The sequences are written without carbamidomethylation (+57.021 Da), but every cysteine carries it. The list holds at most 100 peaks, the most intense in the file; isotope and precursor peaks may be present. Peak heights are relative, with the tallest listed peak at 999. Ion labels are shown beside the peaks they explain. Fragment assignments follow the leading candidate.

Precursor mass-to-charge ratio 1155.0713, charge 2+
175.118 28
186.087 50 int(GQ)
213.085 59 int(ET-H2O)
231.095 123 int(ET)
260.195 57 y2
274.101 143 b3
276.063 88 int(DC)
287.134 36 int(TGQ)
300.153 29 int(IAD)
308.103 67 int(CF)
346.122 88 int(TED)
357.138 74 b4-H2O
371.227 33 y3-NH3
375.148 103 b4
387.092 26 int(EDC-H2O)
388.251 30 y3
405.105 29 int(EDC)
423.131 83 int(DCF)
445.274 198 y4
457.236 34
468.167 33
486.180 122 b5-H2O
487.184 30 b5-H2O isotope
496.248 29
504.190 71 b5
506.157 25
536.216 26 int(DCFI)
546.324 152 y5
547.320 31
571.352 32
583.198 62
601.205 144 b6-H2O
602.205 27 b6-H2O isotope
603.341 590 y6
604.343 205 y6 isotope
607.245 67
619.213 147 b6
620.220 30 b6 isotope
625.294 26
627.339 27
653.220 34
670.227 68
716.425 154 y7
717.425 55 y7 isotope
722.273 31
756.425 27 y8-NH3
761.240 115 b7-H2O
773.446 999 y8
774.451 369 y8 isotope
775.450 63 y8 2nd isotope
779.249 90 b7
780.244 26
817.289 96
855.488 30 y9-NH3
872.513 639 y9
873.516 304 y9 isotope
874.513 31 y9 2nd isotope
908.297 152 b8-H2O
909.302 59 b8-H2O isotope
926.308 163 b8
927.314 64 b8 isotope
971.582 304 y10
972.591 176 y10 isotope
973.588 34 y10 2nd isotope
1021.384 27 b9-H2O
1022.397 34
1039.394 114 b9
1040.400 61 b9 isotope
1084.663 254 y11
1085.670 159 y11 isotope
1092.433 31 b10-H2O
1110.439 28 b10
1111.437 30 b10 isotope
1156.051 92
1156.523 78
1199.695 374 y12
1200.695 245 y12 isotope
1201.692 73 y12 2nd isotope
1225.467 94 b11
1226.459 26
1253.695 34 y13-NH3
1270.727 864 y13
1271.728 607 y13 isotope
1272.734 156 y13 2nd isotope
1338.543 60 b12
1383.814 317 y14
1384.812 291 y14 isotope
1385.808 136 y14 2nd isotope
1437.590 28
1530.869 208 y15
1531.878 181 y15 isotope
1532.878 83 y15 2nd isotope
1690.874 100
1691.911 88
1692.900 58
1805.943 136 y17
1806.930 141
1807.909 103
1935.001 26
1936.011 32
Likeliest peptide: SGETEDCFIADLVVGLGTGQIK
Estimated confidence: 0.99
Elemental formula: C99H161N25O36S
Theoretical neutral mass: 2308.1257 Da
Error: +1.0 ppm
Intensity explained: 89%
Backbone bonds with an ion: 18 of 21
Stretches of unproven order: S1-E3, I21-K22

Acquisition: The enzyme used for digestion was trypsin. Analysis was carried out on Q Exactive.